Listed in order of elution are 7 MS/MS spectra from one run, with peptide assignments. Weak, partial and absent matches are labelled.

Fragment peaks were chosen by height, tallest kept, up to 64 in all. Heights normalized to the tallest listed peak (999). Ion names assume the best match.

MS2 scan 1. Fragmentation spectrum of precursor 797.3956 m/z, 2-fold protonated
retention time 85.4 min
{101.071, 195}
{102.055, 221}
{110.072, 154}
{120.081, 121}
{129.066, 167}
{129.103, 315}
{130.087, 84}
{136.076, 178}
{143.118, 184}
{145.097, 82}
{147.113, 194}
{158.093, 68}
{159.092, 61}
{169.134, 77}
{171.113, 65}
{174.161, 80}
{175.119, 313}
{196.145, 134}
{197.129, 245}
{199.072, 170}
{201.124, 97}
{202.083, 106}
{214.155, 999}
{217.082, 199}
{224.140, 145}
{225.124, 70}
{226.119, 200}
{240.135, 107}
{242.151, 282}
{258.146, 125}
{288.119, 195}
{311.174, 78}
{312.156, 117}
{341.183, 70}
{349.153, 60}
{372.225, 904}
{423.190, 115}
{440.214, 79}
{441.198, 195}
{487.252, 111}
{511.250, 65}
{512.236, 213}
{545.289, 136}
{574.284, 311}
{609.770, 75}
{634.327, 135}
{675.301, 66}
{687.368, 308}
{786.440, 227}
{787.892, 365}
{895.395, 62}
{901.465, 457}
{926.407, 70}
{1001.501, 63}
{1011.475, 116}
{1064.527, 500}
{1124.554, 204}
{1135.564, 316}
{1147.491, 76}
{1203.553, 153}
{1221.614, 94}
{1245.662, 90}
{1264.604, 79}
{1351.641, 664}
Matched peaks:
  147.113 y1 +K
  372.225 y3 +PQ
  487.252 y4 +D
  574.284 y5 +S
  687.368 y6 +L
  786.440 y7 +V
  901.465 y8 +D
  1064.527 y9 +Y
  1135.564 y10 +A
  1264.604 y11 +E
  1351.641 y12 +S
  242.151 b2 +QI
  129.103 y1-H2O
  130.087 y1-NH3
  258.146 y2-NH3
  224.140 b2-H2O
  225.124 b2-NH3
  311.174 b3-H2O
  312.156 b3-NH3
  440.214 b4-H2O
  441.198 b4-NH3
  511.250 b5-H2O
  512.236 b5-NH3
  675.301 b6-NH3
  1001.501 b9-H2O
  1203.553 b11-H2O
  101.071 a1
  214.155 a2
  787.892 parent-H2O++
  199.072 internal SE-H2O
  201.124 internal IS
  217.082 internal SE
  226.119 internal PQ
  288.119 internal SEA
  102.055 imm E
  136.076 imm Y
Leading candidate: QISEAYDVLSDPQK selected as M+1 (99%)
Intensity explained: 73%

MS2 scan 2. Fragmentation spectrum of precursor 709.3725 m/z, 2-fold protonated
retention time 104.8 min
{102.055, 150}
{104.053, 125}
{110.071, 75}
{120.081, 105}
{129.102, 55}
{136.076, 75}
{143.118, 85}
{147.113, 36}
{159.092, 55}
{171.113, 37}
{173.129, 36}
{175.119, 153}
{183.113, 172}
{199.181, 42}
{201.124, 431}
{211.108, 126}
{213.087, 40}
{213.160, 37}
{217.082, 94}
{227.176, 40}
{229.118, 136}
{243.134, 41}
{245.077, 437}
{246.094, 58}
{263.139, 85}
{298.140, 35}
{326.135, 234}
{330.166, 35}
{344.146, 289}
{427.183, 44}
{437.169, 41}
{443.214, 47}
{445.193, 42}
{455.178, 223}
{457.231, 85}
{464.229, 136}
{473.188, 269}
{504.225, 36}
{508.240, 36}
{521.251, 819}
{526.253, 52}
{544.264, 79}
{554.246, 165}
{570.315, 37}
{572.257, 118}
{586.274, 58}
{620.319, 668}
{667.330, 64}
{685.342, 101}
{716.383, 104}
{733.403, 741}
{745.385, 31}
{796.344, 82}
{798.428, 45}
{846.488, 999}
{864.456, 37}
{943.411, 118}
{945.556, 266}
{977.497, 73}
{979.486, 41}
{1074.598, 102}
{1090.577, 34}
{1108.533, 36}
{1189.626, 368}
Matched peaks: none
Leading candidate: unidentified

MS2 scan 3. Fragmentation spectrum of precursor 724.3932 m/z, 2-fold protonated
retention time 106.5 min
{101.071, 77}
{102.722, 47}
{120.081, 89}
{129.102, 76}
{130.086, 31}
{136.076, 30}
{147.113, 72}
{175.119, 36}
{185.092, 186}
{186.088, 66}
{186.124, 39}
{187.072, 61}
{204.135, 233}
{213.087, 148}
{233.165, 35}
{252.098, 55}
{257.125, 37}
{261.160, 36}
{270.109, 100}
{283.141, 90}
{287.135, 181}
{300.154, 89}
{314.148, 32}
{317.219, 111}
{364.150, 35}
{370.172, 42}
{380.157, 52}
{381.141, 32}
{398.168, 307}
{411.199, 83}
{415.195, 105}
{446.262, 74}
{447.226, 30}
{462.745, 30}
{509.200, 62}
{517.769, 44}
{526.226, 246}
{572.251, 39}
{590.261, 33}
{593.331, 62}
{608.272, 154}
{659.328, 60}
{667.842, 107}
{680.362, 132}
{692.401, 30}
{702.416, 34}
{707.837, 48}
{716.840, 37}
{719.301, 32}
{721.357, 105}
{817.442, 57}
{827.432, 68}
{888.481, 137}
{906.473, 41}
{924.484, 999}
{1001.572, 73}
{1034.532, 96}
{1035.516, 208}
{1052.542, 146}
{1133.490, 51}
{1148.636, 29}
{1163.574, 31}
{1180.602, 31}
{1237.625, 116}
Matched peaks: none
Leading candidate: unknown

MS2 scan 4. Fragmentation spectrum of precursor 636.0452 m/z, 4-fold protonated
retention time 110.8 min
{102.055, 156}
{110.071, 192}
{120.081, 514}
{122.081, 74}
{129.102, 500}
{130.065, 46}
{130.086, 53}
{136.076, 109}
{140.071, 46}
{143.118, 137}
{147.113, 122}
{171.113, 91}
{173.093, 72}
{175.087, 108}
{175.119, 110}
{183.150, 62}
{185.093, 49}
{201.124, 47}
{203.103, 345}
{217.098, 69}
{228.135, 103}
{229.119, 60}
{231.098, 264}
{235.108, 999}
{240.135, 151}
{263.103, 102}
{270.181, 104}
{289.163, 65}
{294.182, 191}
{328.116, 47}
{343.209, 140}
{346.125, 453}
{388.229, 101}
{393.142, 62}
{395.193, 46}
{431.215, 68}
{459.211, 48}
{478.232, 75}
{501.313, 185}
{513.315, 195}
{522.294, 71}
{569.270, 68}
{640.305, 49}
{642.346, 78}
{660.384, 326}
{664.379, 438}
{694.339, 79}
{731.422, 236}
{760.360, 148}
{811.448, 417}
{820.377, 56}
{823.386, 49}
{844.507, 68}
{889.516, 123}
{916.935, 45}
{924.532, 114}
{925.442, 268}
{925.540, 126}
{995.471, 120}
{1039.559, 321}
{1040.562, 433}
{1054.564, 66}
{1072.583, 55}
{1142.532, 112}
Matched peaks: none
Leading candidate: not identified

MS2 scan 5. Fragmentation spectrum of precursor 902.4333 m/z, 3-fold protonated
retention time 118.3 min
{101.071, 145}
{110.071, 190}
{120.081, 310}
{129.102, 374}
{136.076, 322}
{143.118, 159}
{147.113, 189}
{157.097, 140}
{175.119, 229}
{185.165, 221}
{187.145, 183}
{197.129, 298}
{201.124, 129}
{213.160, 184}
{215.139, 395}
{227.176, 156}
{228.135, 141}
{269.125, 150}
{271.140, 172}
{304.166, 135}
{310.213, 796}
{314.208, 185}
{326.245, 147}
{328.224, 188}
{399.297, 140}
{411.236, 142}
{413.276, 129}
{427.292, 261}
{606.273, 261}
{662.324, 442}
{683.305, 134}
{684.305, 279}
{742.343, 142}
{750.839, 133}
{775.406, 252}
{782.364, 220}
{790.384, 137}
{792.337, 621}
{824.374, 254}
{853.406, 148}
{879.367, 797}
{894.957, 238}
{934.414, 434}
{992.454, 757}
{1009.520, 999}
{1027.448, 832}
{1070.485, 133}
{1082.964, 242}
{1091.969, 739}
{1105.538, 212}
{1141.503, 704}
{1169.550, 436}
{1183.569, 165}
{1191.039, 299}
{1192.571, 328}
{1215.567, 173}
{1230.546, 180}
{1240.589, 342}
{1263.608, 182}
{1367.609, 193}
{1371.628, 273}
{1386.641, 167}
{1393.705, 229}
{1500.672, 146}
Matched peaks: none
Leading candidate: none found

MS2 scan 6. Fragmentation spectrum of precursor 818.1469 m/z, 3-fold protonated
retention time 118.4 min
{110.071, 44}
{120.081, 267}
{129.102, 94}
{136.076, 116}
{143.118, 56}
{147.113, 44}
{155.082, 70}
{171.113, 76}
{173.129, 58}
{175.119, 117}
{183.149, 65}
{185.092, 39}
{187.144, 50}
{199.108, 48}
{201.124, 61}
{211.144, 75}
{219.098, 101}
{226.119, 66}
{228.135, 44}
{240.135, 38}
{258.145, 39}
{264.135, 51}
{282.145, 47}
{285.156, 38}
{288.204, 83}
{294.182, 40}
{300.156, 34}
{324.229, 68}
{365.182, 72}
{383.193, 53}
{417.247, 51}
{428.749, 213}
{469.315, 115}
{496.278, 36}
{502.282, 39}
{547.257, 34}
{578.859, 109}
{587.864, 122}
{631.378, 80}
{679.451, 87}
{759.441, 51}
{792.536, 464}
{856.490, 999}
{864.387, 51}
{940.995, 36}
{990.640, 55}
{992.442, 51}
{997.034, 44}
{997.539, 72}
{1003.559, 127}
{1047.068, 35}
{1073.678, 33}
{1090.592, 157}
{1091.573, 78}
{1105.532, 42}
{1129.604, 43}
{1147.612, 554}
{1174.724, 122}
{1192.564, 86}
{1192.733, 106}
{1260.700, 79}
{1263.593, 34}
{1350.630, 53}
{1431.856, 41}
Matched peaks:
  175.119 y1 +R
  288.204 y2 +L
  631.378 y5 +TVE[Methyl]
  759.441 y6 +Q
  856.490 y7 +P
  428.749 y7++
  1003.559 y8 +F
  502.282 y8++
  1090.592 y9 +S
  1147.612 y10 +G
  1260.700 y11 +I
  469.315 b4
  679.451 b6 +PI
  792.536 b7 +L
  990.640 b9 +PT
  1192.733 b11 +TT
  1129.604 y10-H2O
  1073.678 b10-H2O
  1174.724 b11-H2O
  587.864 b11-H2O++
  1431.856 b14-H2O
  143.118 internal IG-CO
  171.113 internal IG
  173.129 internal TV-CO
  183.149 internal LP-CO
  199.108 internal PT
  201.124 internal TV
  211.144 internal LP
  226.119 internal PQ
  228.135 internal LN
  240.135 internal IGS-H2O
  258.145 internal IGS
  282.145 internal PTT-H2O
  300.156 internal PTT
  324.229 internal LPI
  120.081 imm F
Leading candidate: KLNLPILPTTTIGSFPQTVE[Methyl]LR (45%); alternatively none of these (55%)

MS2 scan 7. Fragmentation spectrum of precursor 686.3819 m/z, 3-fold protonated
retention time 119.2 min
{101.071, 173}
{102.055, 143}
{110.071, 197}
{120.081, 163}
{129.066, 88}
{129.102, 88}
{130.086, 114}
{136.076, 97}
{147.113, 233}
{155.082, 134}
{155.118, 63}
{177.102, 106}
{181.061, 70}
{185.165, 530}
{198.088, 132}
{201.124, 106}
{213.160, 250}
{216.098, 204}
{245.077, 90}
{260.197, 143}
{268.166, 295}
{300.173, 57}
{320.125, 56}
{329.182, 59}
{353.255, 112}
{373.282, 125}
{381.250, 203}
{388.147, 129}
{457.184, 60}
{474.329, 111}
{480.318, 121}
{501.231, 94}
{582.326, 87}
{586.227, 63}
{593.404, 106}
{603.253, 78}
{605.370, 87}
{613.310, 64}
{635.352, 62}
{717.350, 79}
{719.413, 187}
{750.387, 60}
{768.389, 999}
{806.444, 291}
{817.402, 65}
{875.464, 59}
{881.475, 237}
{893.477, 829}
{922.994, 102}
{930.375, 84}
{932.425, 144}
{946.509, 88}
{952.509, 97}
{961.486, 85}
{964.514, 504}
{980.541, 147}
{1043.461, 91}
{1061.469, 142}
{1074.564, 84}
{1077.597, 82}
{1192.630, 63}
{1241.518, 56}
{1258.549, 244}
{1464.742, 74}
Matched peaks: none
Leading candidate: unassigned

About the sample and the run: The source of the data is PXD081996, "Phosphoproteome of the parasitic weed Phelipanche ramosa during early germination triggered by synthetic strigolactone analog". Sample details: organism: Phelipanche ramosa; material: seeds. The peptides result from digestion with trypsin. Fragmentation was carried out by HCD, with Orbitrap Exploris 240 as the instrument.